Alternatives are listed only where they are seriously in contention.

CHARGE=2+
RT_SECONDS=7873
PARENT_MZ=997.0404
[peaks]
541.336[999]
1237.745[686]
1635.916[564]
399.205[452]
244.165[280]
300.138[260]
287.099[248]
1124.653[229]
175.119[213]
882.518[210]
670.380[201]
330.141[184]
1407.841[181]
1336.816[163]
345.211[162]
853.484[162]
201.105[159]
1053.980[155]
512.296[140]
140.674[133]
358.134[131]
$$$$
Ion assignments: 541.336 [y5], 1237.745 [y11], 1635.916 [y15], 399.205 [PMAV internal], 244.165 [y2], 300.138 [APM internal], 287.099 [b3], 1124.653 [y10], 882.518 [y8], 670.380 [y6], 330.141 [a4], 1407.841 [y13], 1336.816 [y12], 345.211 [y3], 358.134 [b4]
Best hit: GDNAPMAVIELVLEPVTPK
Certainty: 99%
Mods: none; Formula: C89H149N21O28S; Calculated monoisotopic mass: 1992.0602 Da; Share of listed intensity explained: 84%; Backbone bonds with an ion: 11 of 18; Observed mass: 1992.066 Da

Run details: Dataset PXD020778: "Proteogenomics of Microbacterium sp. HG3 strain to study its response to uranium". Sample species: Microbacterium sp. Sample details: strain: HG3. Digestion of the proteins employed trypsin. Instrument = Q Exactive HF.